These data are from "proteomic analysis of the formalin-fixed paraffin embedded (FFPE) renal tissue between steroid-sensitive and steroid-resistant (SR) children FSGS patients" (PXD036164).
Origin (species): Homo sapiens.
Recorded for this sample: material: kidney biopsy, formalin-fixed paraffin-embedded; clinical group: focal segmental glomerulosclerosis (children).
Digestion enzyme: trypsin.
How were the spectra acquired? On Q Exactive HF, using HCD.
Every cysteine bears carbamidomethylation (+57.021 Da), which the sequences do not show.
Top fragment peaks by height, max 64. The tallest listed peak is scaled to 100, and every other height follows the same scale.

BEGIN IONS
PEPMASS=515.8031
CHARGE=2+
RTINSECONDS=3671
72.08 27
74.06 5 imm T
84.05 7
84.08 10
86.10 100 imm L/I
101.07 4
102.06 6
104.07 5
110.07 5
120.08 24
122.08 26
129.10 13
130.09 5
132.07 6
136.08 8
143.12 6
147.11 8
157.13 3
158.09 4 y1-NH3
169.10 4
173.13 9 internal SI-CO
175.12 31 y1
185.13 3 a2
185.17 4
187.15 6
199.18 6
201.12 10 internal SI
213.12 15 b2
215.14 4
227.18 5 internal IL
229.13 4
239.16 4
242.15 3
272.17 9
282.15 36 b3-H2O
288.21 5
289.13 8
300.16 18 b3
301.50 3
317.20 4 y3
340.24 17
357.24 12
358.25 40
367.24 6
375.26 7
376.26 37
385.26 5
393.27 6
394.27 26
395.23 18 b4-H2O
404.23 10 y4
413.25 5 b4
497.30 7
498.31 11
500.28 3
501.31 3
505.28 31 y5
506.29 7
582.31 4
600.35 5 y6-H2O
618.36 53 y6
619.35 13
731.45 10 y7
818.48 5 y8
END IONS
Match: (fo)-LASILTSAAR - good
Modifications: formylation on the N-terminus; Chemical formula: C44H79N13O15; Backbone bonds with an ion: 7 of 9; Source protein: Bifunctional coenzyme A synthase (COASY, Q13057); Species: Homo sapiens; Neutral mass: 1029.592 Da; Residues whose order the peaks leave open: L1-A2